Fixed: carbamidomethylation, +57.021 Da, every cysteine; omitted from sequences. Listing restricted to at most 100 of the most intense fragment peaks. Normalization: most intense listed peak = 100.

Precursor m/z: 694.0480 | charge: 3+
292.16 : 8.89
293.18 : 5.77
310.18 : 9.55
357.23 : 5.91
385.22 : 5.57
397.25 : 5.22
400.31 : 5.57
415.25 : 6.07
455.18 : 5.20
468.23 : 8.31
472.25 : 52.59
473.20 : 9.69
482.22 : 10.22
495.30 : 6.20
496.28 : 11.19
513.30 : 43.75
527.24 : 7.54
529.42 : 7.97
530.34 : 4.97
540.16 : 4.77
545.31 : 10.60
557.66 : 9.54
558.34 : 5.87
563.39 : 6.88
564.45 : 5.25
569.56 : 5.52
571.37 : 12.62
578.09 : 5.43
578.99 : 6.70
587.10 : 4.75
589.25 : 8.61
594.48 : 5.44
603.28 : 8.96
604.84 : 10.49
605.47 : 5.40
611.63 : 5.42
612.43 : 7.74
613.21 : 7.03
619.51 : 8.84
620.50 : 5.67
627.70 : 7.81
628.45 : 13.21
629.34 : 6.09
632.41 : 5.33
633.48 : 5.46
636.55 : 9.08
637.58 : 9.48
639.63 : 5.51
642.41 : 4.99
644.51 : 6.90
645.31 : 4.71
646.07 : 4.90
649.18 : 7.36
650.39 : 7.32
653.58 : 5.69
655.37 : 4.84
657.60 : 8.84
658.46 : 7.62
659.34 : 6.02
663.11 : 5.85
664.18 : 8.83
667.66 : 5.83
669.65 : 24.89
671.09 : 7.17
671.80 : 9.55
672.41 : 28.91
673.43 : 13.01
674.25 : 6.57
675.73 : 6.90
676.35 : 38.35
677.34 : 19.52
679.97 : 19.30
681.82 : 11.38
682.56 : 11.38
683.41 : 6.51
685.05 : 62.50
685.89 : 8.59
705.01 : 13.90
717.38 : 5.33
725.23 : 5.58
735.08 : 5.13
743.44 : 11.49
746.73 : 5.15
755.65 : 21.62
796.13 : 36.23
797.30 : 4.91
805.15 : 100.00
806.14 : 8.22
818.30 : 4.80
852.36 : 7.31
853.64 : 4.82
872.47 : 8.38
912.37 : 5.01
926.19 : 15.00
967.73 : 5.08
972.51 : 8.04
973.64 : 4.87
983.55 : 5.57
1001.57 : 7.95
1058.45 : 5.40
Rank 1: KEKLIAPVAEEEATVPNNK - secure
PTMs: none; Theoretical neutral mass: 2079.1212 Da; Precursor error: +0.5 ppm; Bond coverage: 7 of 18; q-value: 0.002; Observed mass: 2079.122 Da
Fragment matches:
472.25	y4
473.20	y4 iso1
571.37	y5
604.84	b11²⁺
612.43	b5
669.65	b12²⁺
672.41	y6
673.43	y6 iso1
705.01	b13²⁺
743.44	y7
755.65	b14²⁺
796.13	b15-H2O²⁺
805.15	b15²⁺
872.47	y8
1001.57	y9

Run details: Material from Homo sapiens was analysed. Conditions of this sample: method: Orbitrap Fusion Lumos, chymotrypsin digest, CID. The digesting enzyme was chymotrypsin. Fragmentation method: CID. Fragment tolerance: 0.5 m/z.